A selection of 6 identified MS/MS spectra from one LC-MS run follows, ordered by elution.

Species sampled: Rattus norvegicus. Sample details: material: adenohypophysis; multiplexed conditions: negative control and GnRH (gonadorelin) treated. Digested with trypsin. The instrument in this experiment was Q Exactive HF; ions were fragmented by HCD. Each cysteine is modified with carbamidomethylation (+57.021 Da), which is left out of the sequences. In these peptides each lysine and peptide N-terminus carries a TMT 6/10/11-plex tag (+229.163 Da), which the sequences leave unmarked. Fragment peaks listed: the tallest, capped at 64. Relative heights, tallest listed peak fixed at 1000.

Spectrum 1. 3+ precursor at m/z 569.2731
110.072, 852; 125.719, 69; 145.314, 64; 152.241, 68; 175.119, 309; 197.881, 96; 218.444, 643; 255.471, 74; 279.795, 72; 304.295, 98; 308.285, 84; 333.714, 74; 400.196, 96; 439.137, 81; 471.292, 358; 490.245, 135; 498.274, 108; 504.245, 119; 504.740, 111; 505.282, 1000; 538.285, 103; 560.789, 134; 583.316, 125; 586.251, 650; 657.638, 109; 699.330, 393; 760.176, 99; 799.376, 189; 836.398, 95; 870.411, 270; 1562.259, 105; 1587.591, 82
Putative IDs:
1) SHESEAHLGHCGR (prob. 0.90)
Annotation:
110.072, 852 "imm H"; 125.719, 69 "?"; 145.314, 64 "?"; 152.241, 68 "?"; 175.119, 309 "y1"; 197.881, 96 "?"; 218.444, 643 "?"; 255.471, 74 "?"; 279.795, 72 "?"; 304.295, 98 "?"; 308.285, 84 "?"; 333.714, 74 "?"; 400.196, 96 "b5^2"; 439.137, 81 "?"; 471.292, 358 "?"; 490.245, 135 "?"; 498.274, 108 "?"; 504.245, 119 "b7^2"; 504.740, 111 "?"; 505.282, 1000 "?"; 538.285, 103 "?"; 560.789, 134 "b8^2"; 583.316, 125 "?"; 586.251, 650 "y5"; 657.638, 109 "?"; 699.330, 393 "y6"; 760.176, 99 "?"; 799.376, 189 "b5"; 836.398, 95 "y7"; 870.411, 270 "b6"; 1562.259, 105 "?"; 1587.591, 82 "?"

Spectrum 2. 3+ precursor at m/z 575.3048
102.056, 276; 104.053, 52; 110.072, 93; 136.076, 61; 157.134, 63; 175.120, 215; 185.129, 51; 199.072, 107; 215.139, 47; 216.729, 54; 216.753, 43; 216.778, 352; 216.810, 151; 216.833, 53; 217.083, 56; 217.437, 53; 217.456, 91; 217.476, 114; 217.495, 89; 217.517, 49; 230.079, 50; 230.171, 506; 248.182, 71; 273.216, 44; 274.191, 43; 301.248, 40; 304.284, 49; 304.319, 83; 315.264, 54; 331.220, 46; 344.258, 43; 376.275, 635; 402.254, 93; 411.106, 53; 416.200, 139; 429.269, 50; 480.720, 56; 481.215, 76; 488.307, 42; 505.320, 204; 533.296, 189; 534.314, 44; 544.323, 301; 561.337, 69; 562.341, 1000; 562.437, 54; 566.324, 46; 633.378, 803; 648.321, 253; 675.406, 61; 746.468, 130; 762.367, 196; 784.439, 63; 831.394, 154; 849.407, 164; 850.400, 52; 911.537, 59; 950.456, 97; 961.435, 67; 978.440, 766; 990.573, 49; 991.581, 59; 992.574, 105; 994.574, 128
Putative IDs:
1) TAMDNSEIAGEK (prob. 0.99)
Annotation:
102.056, 276 "imm E"; 104.053, 52 "imm M"; 110.072, 93 "?"; 136.076, 61 "?"; 157.134, 63 "int(IA-CO)"; 175.120, 215 "?"; 185.129, 51 "int(IA)"; 199.072, 107 "int(SE-H2O)"; 215.139, 47 "?"; 216.729, 54 "?"; 216.753, 43 "?"; 216.778, 352 "?"; 216.810, 151 "?"; 216.833, 53 "?"; 217.083, 56 "int(SE)"; 217.437, 53 "?"; 217.456, 91 "?"; 217.476, 114 "?"; 217.495, 89 "?"; 217.517, 49 "?"; 230.079, 50 "int(DN)"; 230.171, 506 "whole tag"; 248.182, 71 "?"; 273.216, 44 "?"; 274.191, 43 "?"; 301.248, 40 "?"; 304.284, 49 "?"; 304.319, 83 "?"; 315.264, 54 "?"; 331.220, 46 "b1"; 344.258, 43 "?"; 376.275, 635 "y1"; 402.254, 93 "b2"; 411.106, 53 "?"; 416.200, 139 "?"; 429.269, 50 "?"; 480.720, 56 "?"; 481.215, 76 "?"; 488.307, 42 "?"; 505.320, 204 "y2"; 533.296, 189 "b3"; 534.314, 44 "?"; 544.323, 301 "y3-H2O"; 561.337, 69 "?"; 562.341, 1000 "y3"; 562.437, 54 "?"; 566.324, 46 "?"; 633.378, 803 "y4"; 648.321, 253 "b4"; 675.406, 61 "?"; 746.468, 130 "y5"; 762.367, 196 "b5"; 784.439, 63 "?"; 831.394, 154 "b6-H2O"; 849.407, 164 "b6"; 850.400, 52 "?"; 911.537, 59 "?"; 950.456, 97 "?"; 961.435, 67 "?"; 978.440, 766 "b7"; 990.573, 49 "?"; 991.581, 59 "?"; 992.574, 105 "?"; 994.574, 128 "?"

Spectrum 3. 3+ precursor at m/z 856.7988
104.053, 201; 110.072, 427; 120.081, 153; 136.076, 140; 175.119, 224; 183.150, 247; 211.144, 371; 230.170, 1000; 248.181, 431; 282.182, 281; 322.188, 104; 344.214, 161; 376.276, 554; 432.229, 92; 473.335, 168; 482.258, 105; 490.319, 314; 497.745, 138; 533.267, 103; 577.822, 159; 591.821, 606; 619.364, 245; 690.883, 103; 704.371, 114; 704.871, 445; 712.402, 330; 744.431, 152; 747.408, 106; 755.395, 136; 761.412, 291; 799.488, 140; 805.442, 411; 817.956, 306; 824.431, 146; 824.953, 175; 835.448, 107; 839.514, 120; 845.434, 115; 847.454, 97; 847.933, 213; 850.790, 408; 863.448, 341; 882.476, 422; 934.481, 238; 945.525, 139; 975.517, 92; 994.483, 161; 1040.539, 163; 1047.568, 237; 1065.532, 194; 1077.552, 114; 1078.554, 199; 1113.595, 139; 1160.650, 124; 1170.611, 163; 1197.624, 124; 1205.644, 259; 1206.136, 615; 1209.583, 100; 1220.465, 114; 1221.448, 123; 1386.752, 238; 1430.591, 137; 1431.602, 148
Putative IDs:
1) NSFCSKPEILEWENK (prob. 0.99)
Annotation:
104.053, 201 "?"; 110.072, 427 "?"; 120.081, 153 "imm F"; 136.076, 140 "?"; 175.119, 224 "?"; 183.150, 247 "?"; 211.144, 371 "?"; 230.170, 1000 "whole tag"; 248.181, 431 "?"; 282.182, 281 "?"; 322.188, 104 "?"; 344.214, 161 "b1"; 376.276, 554 "y1"; 432.229, 92 "?"; 473.335, 168 "?"; 482.258, 105 "?"; 490.319, 314 "y2"; 497.745, 138 "?"; 533.267, 103 "?"; 577.822, 159 "?"; 591.821, 606 "b6^2"; 619.364, 245 "y3"; 690.883, 103 "?"; 704.371, 114 "?"; 704.871, 445 "b8^2"; 712.402, 330 "?"; 744.431, 152 "?"; 747.408, 106 "?"; 755.395, 136 "?"; 761.412, 291 "b9^2"; 799.488, 140 "?"; 805.442, 411 "y4"; 817.956, 306 "b10^2"; 824.431, 146 "?"; 824.953, 175 "?"; 835.448, 107 "?"; 839.514, 120 "?"; 845.434, 115 "?"; 847.454, 97 "?"; 847.933, 213 "?"; 850.790, 408 "p-H2O^3"; 863.448, 341 "?"; 882.476, 422 "b11^2"; 934.481, 238 "y5"; 945.525, 139 "?"; 975.517, 92 "b12^2"; 994.483, 161 "?"; 1040.539, 163 "?"; 1047.568, 237 "y6"; 1065.532, 194 "?"; 1077.552, 114 "?"; 1078.554, 199 "?"; 1113.595, 139 "?"; 1160.650, 124 "y7"; 1170.611, 163 "?"; 1197.624, 124 "?"; 1205.644, 259 "?"; 1206.136, 615 "?"; 1209.583, 100 "?"; 1220.465, 114 "?"; 1221.448, 123 "?"; 1386.752, 238 "y9"; 1430.591, 137 "?"; 1431.602, 148 "?"

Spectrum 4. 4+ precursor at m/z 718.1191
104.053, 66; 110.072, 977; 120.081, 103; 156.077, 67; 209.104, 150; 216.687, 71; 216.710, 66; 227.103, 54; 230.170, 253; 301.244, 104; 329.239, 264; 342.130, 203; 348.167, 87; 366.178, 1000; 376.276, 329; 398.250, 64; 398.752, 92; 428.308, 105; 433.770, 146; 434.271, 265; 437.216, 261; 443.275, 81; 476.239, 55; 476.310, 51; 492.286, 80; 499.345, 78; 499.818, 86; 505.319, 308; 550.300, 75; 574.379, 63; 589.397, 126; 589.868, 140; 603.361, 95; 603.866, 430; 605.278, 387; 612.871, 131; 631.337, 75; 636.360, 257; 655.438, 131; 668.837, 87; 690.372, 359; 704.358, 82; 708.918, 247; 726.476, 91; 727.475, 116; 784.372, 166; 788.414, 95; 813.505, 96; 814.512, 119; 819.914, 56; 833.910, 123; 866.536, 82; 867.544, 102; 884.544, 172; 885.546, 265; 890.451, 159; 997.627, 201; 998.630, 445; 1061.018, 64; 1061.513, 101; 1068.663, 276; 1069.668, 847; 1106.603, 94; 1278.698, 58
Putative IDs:
1) WSQPPTCLHACVIPEDIMEK (prob. 0.99)
Annotation:
104.053, 66 "imm M"; 110.072, 977 "imm H"; 120.081, 103 "?"; 156.077, 67 "?"; 209.104, 150 "?"; 216.687, 71 "?"; 216.710, 66 "?"; 227.103, 54 "?"; 230.170, 253 "whole tag"; 301.244, 104 "?"; 329.239, 264 "?"; 342.130, 203 "int(PED)"; 348.167, 87 "?"; 366.178, 1000 "?"; 376.276, 329 "y1"; 398.250, 64 "?"; 398.752, 92 "?"; 428.308, 105 "?"; 433.770, 146 "?"; 434.271, 265 "?"; 437.216, 261 "?"; 443.275, 81 "?"; 476.239, 55 "?"; 476.310, 51 "?"; 492.286, 80 "?"; 499.345, 78 "?"; 499.818, 86 "?"; 505.319, 308 "y2"; 550.300, 75 "?"; 574.379, 63 "?"; 589.397, 126 "?"; 589.868, 140 "?"; 603.361, 95 "?"; 603.866, 430 "?"; 605.278, 387 "?"; 612.871, 131 "?"; 631.337, 75 "b3"; 636.360, 257 "y3"; 655.438, 131 "?"; 668.837, 87 "b9^2"; 690.372, 359 "?"; 704.358, 82 "b10^2"; 708.918, 247 "?"; 726.476, 91 "?"; 727.475, 116 "?"; 784.372, 166 "b11^2"; 788.414, 95 "?"; 813.505, 96 "?"; 814.512, 119 "?"; 819.914, 56 "?"; 833.910, 123 "b12^2"; 866.536, 82 "?"; 867.544, 102 "?"; 884.544, 172 "?"; 885.546, 265 "?"; 890.451, 159 "b13^2"; 997.627, 201 "?"; 998.630, 445 "?"; 1061.018, 64 "b16^2"; 1061.513, 101 "b16^2+i"; 1068.663, 276 "?"; 1069.668, 847 "?"; 1106.603, 94 "?"; 1278.698, 58 "?"

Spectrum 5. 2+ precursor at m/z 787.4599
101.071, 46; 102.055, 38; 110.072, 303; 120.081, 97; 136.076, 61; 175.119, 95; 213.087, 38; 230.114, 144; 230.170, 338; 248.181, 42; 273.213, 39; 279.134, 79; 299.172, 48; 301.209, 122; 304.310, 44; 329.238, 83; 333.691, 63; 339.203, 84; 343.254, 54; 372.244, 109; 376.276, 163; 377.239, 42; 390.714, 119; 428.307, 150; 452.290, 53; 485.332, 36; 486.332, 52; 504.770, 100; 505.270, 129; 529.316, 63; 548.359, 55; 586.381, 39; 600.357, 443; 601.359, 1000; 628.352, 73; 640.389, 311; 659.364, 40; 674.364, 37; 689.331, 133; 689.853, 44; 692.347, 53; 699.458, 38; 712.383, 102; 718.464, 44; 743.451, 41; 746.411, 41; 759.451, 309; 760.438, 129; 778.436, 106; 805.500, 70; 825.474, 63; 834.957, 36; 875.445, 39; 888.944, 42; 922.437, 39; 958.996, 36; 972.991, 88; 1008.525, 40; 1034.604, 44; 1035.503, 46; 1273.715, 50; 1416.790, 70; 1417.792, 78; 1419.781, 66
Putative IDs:
1) AATLLEQVTGSVR (prob. 0.99)
Annotation:
101.071, 46 "imm Q"; 102.055, 38 "imm E"; 110.072, 303 "?"; 120.081, 97 "?"; 136.076, 61 "?"; 175.119, 95 "y1"; 213.087, 38 "?"; 230.114, 144 "?"; 230.170, 338 "whole tag"; 248.181, 42 "?"; 273.213, 39 "a1"; 279.134, 79 "?"; 299.172, 48 "?"; 301.209, 122 "b1"; 304.310, 44 "?"; 329.238, 83 "?"; 333.691, 63 "?"; 339.203, 84 "?"; 343.254, 54 "?"; 372.244, 109 "b2"; 376.276, 163 "?"; 377.239, 42 "?"; 390.714, 119 "?"; 428.307, 150 "?"; 452.290, 53 "?"; 485.332, 36 "?"; 486.332, 52 "?"; 504.770, 100 "?"; 505.270, 129 "?"; 529.316, 63 "?"; 548.359, 55 "?"; 586.381, 39 "b4"; 600.357, 443 "y6-H2O"; 601.359, 1000 "?"; 628.352, 73 "y12-H2O^2"; 640.389, 311 "?"; 659.364, 40 "?"; 674.364, 37 "?"; 689.331, 133 "?"; 689.853, 44 "?"; 692.347, 53 "?"; 699.458, 38 "b5"; 712.383, 102 "?"; 718.464, 44 "?"; 743.451, 41 "?"; 746.411, 41 "y7"; 759.451, 309 "?"; 760.438, 129 "?"; 778.436, 106 "?"; 805.500, 70 "?"; 825.474, 63 "?"; 834.957, 36 "?"; 875.445, 39 "y8"; 888.944, 42 "?"; 922.437, 39 "?"; 958.996, 36 "?"; 972.991, 88 "?"; 1008.525, 40 "?"; 1034.604, 44 "?"; 1035.503, 46 "?"; 1273.715, 50 "y12"; 1416.790, 70 "?"; 1417.792, 78 "?"; 1419.781, 66 "?"

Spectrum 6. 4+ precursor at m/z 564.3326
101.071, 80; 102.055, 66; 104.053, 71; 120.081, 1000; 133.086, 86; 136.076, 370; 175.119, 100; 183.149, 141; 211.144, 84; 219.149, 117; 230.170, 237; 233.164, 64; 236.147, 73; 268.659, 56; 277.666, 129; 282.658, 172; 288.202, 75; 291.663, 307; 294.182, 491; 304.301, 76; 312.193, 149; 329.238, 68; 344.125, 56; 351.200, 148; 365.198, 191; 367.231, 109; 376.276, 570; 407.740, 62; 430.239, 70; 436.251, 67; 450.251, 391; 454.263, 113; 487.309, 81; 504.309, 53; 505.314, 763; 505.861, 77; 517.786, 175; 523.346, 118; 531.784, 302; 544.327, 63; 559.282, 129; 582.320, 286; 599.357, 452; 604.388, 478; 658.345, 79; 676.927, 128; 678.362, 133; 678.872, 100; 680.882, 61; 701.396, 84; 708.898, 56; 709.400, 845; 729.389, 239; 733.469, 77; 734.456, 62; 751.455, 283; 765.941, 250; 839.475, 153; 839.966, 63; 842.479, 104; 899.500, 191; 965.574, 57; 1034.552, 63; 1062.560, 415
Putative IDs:
1) VPILKPMDLMVEASPR (prob. 0.90)
Annotation:
101.071, 80 "?"; 102.055, 66 "imm E"; 104.053, 71 "imm M"; 120.081, 1000 "?"; 133.086, 86 "?"; 136.076, 370 "?"; 175.119, 100 "y1"; 183.149, 141 "?"; 211.144, 84 "?"; 219.149, 117 "?"; 230.170, 237 "whole tag"; 233.164, 64 "?"; 236.147, 73 "?"; 268.659, 56 "?"; 277.666, 129 "?"; 282.658, 172 "?"; 288.202, 75 "?"; 291.663, 307 "?"; 294.182, 491 "?"; 304.301, 76 "?"; 312.193, 149 "?"; 329.238, 68 "b1"; 344.125, 56 "?"; 351.200, 148 "?"; 365.198, 191 "?"; 367.231, 109 "?"; 376.276, 570 "?"; 407.740, 62 "?"; 430.239, 70 "y4"; 436.251, 67 "?"; 450.251, 391 "?"; 454.263, 113 "?"; 487.309, 81 "?"; 504.309, 53 "?"; 505.314, 763 "?"; 505.861, 77 "?"; 517.786, 175 "?"; 523.346, 118 "?"; 531.784, 302 "?"; 544.327, 63 "?"; 559.282, 129 "y5"; 582.320, 286 "?"; 599.357, 452 "?"; 604.388, 478 "?"; 658.345, 79 "y6"; 676.927, 128 "b8^2"; 678.362, 133 "?"; 678.872, 100 "?"; 680.882, 61 "?"; 701.396, 84 "?"; 708.898, 56 "?"; 709.400, 845 "?"; 729.389, 239 "?"; 733.469, 77 "b9^2"; 734.456, 62 "?"; 751.455, 283 "?"; 765.941, 250 "?"; 839.475, 153 "?"; 839.966, 63 "?"; 842.479, 104 "?"; 899.500, 191 "?"; 965.574, 57 "?"; 1034.552, 63 "?"; 1062.560, 415 "?"